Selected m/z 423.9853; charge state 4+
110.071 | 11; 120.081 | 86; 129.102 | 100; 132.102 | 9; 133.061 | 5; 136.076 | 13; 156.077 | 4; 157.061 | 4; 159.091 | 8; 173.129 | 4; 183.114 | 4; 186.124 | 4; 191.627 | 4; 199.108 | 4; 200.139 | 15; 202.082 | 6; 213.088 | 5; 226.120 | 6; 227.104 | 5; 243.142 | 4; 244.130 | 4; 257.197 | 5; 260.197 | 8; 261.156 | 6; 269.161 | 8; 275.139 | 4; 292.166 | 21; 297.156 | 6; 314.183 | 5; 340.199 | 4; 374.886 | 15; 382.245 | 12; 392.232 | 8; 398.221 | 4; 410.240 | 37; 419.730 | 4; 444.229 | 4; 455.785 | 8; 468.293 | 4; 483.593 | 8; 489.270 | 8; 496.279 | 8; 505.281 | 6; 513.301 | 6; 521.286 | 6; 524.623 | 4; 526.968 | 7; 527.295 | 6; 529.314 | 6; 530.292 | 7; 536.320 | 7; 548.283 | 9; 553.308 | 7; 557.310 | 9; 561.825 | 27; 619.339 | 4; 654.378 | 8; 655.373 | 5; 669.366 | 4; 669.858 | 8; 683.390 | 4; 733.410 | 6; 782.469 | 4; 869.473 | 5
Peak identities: y1 133.061; y2 261.156; y4 536.320; y5 683.390; y6 869.473; y8^2 548.283; y10^2 669.366; y11^2 733.410; y11^3 489.270; y12^3 526.968; y2-17 244.130; a2 200.139; p-17^4 419.730; imm. F 120.081; imm. W 159.091
Best candidate: NLKNKPEWFFKKN (almost certain, 99%)
Theoretical neutral mass: 1691.9148 Da; Precursor error: -1.6 ppm; Share of listed intensity explained: 28%; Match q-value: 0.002; Protein: Glutathione S-transferase omega-1 (GSTO1, P78417); Position in protein: 55-67; Organism: Homo sapiens; Observed mass: 1691.912 Da; Residues the ladder does not order: N4-K5, P6-E7, F10-K11
Apparently also in the isolation window: EGKIFSNTDPDKKWKAHL/5 at m/z 423.63, with y1 132.102; y2 269.161; y3 340.199; y4 468.293; y5 654.378; y6 782.469

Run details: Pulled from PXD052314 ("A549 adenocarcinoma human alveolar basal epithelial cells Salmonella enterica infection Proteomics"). The study's record names Escherichia coli and Homo sapiens. Recorded for this sample: strain: A549; material: cells. No protease step here; the peptides were measured undigested. Spectra were recorded on Orbitrap Exploris 480 using HCD fragmentation.